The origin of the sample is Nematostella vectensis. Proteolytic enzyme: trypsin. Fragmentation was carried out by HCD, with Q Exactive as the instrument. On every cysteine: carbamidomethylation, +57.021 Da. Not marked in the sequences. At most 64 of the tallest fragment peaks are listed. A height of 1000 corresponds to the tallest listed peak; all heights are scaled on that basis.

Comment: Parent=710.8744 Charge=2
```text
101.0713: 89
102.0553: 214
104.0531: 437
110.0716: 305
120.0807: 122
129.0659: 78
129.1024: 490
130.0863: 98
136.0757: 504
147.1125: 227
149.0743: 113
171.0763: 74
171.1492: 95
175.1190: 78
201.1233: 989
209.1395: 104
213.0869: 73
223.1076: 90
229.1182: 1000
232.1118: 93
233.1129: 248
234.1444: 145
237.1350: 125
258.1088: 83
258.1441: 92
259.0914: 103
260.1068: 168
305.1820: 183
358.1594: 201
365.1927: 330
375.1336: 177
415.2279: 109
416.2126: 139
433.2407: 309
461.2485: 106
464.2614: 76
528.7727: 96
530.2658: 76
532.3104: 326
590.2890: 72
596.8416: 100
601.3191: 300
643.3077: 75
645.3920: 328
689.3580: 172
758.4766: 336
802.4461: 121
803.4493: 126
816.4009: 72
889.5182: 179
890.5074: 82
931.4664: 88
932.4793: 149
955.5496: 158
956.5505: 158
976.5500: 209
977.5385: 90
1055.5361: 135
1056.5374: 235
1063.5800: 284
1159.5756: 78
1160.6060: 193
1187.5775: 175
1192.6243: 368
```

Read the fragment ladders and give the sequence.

Precursor m/z 710.8744, charge 2+, neutral mass 1419.734 Da.

Starting from water plus a proton (19.018), the y series reads from the C-terminus:
y1 147.1125: +128.0947 = K
y2 234.1444: +87.0319 = S
y3 305.1820: +71.0376 = A
y4 433.2407: +128.0587 = Q
y5 532.3104: +99.0697 = V
y6 645.3920: +113.0816 = L/I
y7 758.4766: +113.0846 = L/I
y8 889.5182: +131.0416 = M
y9 976.5500: +87.0318 = S
y10 1063.5800: +87.0300 = S
y11 1192.6243: +129.0443 = E
Last y ion to MH+: 228.12 = tentatively D + L/I, or E + V, order unknown

With a proton (1.007) as the starting point, the b ladder from the N-terminus reads:
b2 229.1182: +228.1109 = tentatively D + L/I, or E + V, or M + P, order unknown
b3 358.1594: +129.0412 = E

Putting the steps together: [228.1109]ESSMLLVQASK. This is not a full sequence. L = Leu or Ile.

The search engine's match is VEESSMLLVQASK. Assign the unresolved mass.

228.1109 = VE (calculated 228.111)
Its calculated mass is 1419.728 Da, and the precursor gives 1419.734.

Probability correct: 99%
Assignments: 147.1125 [y1], 234.1444 [y2], 305.1820 [y3], 433.2407 [y4], 532.3104 [y5], 645.3920 [y6], 758.4766 [y7], 889.5182 [y8], 976.5500 [y9], 1063.5800 [y10], 1192.6243 [y11], 229.1182 [b2], 358.1594 [b3], 129.1024 [y1-18], 130.0863 [y1-17], 415.2279 [y4-18], 416.2126 [y4-17], 201.1233 [a2], 259.0914 [int EE], 101.0713 [immonium Q], 102.0553 [immonium E], 104.0531 [immonium M]